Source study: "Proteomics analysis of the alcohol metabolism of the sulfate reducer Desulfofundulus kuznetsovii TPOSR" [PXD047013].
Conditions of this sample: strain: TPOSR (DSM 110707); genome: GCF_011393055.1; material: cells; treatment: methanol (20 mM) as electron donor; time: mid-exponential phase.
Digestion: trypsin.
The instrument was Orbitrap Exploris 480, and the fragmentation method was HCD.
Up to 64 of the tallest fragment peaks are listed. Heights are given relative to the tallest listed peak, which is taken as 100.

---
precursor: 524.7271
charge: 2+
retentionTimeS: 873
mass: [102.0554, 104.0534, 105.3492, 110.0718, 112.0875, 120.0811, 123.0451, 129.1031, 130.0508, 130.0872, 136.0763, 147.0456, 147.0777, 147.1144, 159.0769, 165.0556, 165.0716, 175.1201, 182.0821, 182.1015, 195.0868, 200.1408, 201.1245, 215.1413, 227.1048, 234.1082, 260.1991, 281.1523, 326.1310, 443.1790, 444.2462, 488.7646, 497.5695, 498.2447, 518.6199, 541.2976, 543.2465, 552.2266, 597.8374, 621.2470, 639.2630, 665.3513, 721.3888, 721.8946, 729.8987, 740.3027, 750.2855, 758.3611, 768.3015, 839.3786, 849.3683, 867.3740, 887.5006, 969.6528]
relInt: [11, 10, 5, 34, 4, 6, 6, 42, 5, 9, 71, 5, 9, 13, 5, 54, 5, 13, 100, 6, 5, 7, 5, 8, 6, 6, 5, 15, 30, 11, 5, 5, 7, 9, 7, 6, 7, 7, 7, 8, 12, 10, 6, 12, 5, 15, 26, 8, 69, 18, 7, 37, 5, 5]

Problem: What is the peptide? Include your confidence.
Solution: MGHPESEVY [firm]

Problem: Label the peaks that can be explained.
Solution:
  102.06 immonium E
  104.05 immonium M
  110.07 immonium H
  136.08 immonium Y
  182.08 y1
  227.10 internal PE
  281.15 y2
  326.13 b3
  443.18 internal PESE
  552.23 b5
  621.25 b6-H2O
  639.26 b6
  750.29 b7-H2O
  768.30 b7
  839.38 a8
  849.37 b8-H2O
  867.37 b8